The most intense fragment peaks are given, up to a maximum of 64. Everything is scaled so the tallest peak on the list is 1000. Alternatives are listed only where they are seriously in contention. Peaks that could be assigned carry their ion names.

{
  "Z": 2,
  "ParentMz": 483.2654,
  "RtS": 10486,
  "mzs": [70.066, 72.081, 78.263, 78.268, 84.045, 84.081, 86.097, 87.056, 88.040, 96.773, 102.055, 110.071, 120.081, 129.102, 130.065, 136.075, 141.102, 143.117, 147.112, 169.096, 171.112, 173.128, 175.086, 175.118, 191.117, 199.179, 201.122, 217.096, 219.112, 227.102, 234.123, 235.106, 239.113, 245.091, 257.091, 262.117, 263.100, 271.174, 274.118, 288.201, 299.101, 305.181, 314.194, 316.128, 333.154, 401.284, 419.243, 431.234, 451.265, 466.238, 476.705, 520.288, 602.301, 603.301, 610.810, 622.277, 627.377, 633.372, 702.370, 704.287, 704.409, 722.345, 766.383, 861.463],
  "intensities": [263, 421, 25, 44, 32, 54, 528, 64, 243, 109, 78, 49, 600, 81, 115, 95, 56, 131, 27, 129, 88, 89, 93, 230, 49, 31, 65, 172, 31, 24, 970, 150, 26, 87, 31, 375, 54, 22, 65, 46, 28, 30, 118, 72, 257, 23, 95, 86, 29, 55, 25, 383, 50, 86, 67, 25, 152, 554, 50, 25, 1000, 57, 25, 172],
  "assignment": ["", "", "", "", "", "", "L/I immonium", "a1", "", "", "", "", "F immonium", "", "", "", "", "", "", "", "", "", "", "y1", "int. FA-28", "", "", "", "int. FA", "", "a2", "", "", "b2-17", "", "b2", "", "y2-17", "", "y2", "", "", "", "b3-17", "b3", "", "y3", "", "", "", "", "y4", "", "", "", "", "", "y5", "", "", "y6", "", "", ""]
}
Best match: NFALTMLR
Estimated confidence: 0.99
Next best: nothing close
Modifications: none; Chemical formula: C43H72N12O11S; Calculated mass: 964.5164 Da; Precursor mass error: -0.2 ppm; Neutral mass: 964.516 Da

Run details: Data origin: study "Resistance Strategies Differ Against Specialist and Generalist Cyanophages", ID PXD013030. The sample: organism: Synechococcus; treatment: cyanophage infection. The protein sample was treated with trypsin for digestion. The instrument was Q Exactive, and the fragmentation method was HCD.